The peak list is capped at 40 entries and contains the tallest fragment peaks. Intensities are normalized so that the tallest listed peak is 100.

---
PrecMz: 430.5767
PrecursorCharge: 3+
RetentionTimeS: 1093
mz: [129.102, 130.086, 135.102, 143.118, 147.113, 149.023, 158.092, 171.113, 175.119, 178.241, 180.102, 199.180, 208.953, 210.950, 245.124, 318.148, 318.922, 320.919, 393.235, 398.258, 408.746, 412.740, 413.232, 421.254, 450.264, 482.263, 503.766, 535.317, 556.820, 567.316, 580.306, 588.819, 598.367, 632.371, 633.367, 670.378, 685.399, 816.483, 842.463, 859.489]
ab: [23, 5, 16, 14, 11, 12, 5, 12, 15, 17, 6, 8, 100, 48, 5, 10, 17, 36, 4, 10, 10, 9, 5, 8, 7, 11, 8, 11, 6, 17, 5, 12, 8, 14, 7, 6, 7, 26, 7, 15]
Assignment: [Carbamyl]-IGIM[Oxidation]PGHIHKK
Probability correct: 0.75
Other candidates: IGIM[Oxidation]PGHIHK[Carbamyl]K - 0.10; anything else - 0.15
Neutral mass: 1288.708 Da
Assignments, assuming the first: [(147.11, "y1+"), (816.48, "y7+"), (408.75, "y7++"), (482.26, "y8++"), (567.32, "y10++"), (130.09, "y1-NH3+"), (450.26, "y8-CH4SO++"), (535.32, "y10-CH4SO++"), (129.10, "a1+")]

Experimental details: The sample is from Homo sapiens. Recorded for this sample: material: post mortem brain cortex. Protein cleavage by trypsin. These are HCD spectra acquired on Orbitrap Fusion Lumos.